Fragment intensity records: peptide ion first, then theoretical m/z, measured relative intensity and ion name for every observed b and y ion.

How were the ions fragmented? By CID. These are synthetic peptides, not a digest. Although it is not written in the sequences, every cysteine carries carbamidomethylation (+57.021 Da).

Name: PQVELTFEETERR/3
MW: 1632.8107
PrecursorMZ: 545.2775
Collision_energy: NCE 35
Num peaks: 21
166.114 5 y2++
175.119 5 y1
226.119 19 b2
281.159 2 y4++
325.187 4 b3
331.220 5 y2
345.680 6 y5++
454.230 4 b4
460.263 4 y3
483.736 3 y7++
534.259 9 y8++
561.310 2 y4
567.314 2 b5
590.801 15 y9++
655.323 30 y10++
668.361 2 b6
690.353 2 y5
704.857 100 y11++
730.357 2 b12++
768.886 42 y12++
1303.605 1 b11

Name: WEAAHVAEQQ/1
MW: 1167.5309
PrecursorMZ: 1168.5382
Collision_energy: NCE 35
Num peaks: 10
574.283 3 y5
595.262 16 b5
694.331 70 b6
711.342 20 y6
765.368 29 b7
782.379 9 y7
853.416 19 y8
894.410 58 b8
982.459 1 y9
1022.469 100 b9

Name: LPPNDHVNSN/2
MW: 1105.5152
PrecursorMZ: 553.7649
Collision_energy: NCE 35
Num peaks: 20
211.144 17 b2
334.136 8 y3
387.201 3 b7++
400.170 1 y7++
422.240 8 b4
433.204 2 y4
444.222 9 b8++
448.696 19 y8++
487.738 54 b9++
497.223 100 y9++
537.267 29 b5
570.263 1 y5
674.326 2 b6
685.290 2 y6
773.394 21 b7
799.333 2 y7
887.437 2 b8
896.386 94 y8
974.469 14 b9
993.438 4 y9

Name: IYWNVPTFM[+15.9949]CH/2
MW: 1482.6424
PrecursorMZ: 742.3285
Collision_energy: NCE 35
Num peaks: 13
277.155 2 b2
463.143 6 y3
577.277 6 b4
604.255 18 y9++
610.211 2 y4
676.345 49 b5
685.786 3 y10++
711.259 2 y5
773.398 1 b6
808.312 100 y6
907.380 8 y7
1021.423 8 y8
1207.502 4 y9

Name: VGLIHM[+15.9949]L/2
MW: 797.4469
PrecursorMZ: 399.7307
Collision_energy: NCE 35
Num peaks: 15
132.102 6 y1
157.097 26 b2
260.666 2 b5++
270.181 35 b3
279.137 13 y2
321.686 64 y5++
334.183 14 b6++
350.197 10 y6++
383.265 36 b4
416.196 56 y3
520.324 9 b5
529.280 88 y4
642.364 78 y5
667.360 8 b6
699.386 100 y6

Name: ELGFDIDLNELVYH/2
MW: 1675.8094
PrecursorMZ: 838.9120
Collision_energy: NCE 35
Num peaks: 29
243.134 2 b2
300.155 2 b3
319.140 11 y2
418.208 21 y3
444.235 2 y7++
447.224 3 b4
501.748 2 y8++
531.293 11 y4
558.290 5 y9++
562.251 6 b5
615.804 2 y10++
660.335 12 y5
675.335 15 b6
689.338 9 y11++
717.849 14 y12++
774.378 42 y6
790.362 14 b7
887.462 23 y7
903.446 7 b8
1002.489 100 y8
1017.489 4 b9
1115.573 29 y9
1146.531 4 b10
1230.600 41 y10
1259.615 5 b11
1358.684 9 b12
1377.668 3 y11
1434.690 11 y12
1521.747 1 b13

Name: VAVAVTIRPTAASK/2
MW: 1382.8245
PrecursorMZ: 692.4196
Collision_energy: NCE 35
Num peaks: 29
234.145 6 y2
270.181 16 b3
305.182 4 y3
341.218 27 b4
376.219 3 y4
440.287 6 b5
472.780 6 y9++
477.267 1 y5
522.314 18 y10++
540.332 2 b11++
541.334 4 b6
557.833 47 y11++
574.320 29 y6
575.851 1 b12++
607.367 55 y12++
619.367 3 b13++
642.885 31 y13++
654.419 2 b7
730.421 32 y7
810.520 44 b8
843.505 32 y8
944.552 100 y9
1008.620 5 b10
1043.621 43 y10
1079.657 10 b11
1114.658 30 y11
1150.694 28 b12
1213.726 6 y12
1237.726 18 b13

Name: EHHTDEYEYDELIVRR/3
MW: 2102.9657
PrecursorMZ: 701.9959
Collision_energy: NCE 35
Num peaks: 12
267.109 10 b2
328.732 2 y5++
393.253 10 y6++
532.298 4 y8++
602.731 4 b9++
656.457 6 y5
678.351 6 y10++
742.873 12 y11++
800.386 14 y12++
850.910 48 y13++
919.439 100 y14++
965.434 2 b15++